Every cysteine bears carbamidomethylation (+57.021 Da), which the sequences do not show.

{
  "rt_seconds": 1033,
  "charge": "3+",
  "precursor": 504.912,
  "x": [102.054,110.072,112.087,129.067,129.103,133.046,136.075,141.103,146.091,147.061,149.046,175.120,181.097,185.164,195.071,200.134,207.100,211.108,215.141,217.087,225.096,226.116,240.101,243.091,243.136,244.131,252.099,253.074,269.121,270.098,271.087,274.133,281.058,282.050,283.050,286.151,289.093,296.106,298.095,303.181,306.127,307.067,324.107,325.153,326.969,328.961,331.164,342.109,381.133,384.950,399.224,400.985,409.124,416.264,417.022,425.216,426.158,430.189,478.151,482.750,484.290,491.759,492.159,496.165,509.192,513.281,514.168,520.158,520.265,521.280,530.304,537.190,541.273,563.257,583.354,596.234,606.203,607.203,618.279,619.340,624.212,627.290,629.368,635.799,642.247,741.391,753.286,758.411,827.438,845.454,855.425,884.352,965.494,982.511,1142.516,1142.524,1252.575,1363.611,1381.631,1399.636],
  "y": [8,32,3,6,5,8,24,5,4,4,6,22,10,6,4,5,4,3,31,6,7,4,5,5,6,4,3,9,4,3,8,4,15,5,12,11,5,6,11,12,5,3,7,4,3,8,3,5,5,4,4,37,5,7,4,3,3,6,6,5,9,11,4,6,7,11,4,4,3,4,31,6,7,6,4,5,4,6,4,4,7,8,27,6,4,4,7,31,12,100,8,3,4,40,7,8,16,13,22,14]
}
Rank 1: LEQCHSEVNLQR
Confidence: secure
Modified residues: only the fixed ones; Chemical formula: C61H101N21O22S; Calculated monoisotopic mass: 1511.7151 Da; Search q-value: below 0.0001; Protein's organism: Oryctolagus cuniculus; Measured neutral mass: 1511.714 Da; Order not shown by the fragments: none
Marked peaks: 175.12 y1+, 303.18 y2+, 416.26 y3+, 530.30 y4+, 629.37 y5+, 758.41 y6+, 845.45 y7+, 982.51 y8+, 491.76 y8++, 1142.52 y9+, 635.80 y10++, 1399.64 y11+, 243.14 b2+, 884.35 b7+, 286.15 y2-NH3+, 513.28 y4-NH3+, 741.39 y6-NH3+, 827.44 y7-H2O+, 965.49 y8-NH3+, 482.75 y8-H2O++, 563.26 y9-NH3++, 1252.58 y10-H2O+, 627.29 y10-NH3++, 1381.63 y11-H2O+, 215.14 a2+, 225.10 internal HS, 298.10 internal CH, 426.16 internal QCH, 102.05 immonium E, 110.07 immonium H, 112.09 immonium R-NH3

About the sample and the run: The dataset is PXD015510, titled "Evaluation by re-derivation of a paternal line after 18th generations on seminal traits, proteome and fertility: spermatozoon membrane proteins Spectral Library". Taxon: Oryctolagus cuniculus cuniculus. The study asks whether 18 generations of selection for daily growth in a paternal rabbit line changed seminal traits, seminal plasma and sperm proteome, and fertility, comparing two groups re-derived from vitrified embryos. This dataset is the spectral library for spermatozoon membrane proteins, built from a pool of all membrane samples. The sample: strain: paternal line R; material: spermatozoa. The protease here was trypsin. Instrument = TripleTOF 5600.